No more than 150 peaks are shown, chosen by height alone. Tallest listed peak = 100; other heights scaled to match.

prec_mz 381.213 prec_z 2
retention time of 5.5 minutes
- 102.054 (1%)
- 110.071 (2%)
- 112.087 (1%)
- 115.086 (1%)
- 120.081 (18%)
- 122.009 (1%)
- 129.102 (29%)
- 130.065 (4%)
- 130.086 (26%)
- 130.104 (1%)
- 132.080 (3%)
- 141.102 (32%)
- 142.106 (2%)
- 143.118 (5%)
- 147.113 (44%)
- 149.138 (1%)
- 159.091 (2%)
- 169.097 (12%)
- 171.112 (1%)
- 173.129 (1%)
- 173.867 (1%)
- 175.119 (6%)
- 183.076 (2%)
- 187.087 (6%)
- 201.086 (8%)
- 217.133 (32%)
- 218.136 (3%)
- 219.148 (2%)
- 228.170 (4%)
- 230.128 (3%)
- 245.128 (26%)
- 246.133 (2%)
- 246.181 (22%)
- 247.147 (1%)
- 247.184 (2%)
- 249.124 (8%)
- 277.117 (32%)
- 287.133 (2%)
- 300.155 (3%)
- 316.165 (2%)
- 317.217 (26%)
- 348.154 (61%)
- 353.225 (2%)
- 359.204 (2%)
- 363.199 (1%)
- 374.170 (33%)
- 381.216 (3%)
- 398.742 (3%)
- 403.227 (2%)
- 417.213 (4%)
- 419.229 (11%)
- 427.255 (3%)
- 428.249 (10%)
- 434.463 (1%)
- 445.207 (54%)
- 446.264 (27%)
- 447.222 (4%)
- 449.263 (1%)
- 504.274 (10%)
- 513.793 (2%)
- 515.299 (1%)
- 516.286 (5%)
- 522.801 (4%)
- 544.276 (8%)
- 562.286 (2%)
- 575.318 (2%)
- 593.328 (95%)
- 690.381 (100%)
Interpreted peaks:
147.11  y1 +K
246.18  y2 +V
317.22  y3 +A
446.26  y4 +E
593.33  y5 +F
690.38  y6 +P
169.10  b2 +AP
316.17  b3 +F
445.21  b4 +E
129.10  y1-H2O
130.09  y1-NH3
228.17  y2-H2O
428.25  y4-H2O
575.32  y5-H2O
141.10  a2
417.21  a4
381.22  precursor^2
143.12  AV-CO internal
171.11  AV internal
183.08  EA-H2O internal
201.09  EA internal
217.13  PF-CO internal
245.13  PF internal
249.12  FE-CO internal
277.12  FE internal
300.16  EAV internal
348.15  FEA internal
374.17  PFE internal
447.22  FEAV internal
544.28  PFEAV internal
102.05  immonium E
120.08  immonium F
130.10  y1-H2O isotope
142.11  a2 isotope
218.14  PF-CO internal isotope
246.13  PF internal isotope
247.18  y2 isotope
Best candidate: APFEAVK (0.99)
Calculated mass: 760.4119 Da
Backbone bonds with an ion: 6 of 6
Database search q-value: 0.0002
Order not shown by the fragments: none

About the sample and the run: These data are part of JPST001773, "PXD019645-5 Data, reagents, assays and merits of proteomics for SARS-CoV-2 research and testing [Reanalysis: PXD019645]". Digestion: trypsin. Instrument for these spectra: Orbitrap Fusion Lumos.